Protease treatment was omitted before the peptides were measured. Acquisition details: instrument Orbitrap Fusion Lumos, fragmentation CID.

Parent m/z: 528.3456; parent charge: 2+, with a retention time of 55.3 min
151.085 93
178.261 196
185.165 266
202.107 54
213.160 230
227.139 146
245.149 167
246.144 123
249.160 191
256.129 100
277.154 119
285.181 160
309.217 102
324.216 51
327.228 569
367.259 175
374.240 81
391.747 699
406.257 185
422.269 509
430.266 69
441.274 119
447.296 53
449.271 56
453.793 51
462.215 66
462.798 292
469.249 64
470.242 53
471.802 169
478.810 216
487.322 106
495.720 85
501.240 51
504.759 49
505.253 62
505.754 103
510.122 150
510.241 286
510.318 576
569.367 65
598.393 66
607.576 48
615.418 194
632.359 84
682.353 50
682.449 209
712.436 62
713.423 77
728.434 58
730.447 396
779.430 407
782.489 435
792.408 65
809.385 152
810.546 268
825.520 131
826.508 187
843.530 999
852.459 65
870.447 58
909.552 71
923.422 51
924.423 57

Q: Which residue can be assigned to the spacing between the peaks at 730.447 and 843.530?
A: That is a gap of 113.083, so it matches leucine or isoleucine (L/I) (residue mass 113.084).

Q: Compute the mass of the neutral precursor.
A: Multiplying (m/z − 1.00728) by 2 gives a neutral mass of 1054.677 Da.

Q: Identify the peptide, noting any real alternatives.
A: VLLDKIKNL
Posterior probability: 99%

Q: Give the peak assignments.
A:
185.165  a2
213.160  b2
246.144  y2
374.240  y3
422.269  y7^2+
441.274  b4
453.793  b8-H2O^2+
462.798  b8^2+
478.810  y8^2+
487.322  y4
569.367  b5
598.393  y5-NH3
615.418  y5
682.449  b6
712.436  y6-H2O
713.423  y6-NH3
730.447  y6
810.546  b7
825.520  y7-H2O
826.508  y7-NH3
843.530  y7

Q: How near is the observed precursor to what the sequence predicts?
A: Theory gives m/z 528.3448; the error is then +1.5 ppm.

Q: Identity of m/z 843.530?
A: m/z 843.530 is labelled y7, which refers to the last 7 residues (LDKIKNL), charge 1+.

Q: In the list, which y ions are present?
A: y2, y3, y4, y5, y6, y7 and y8.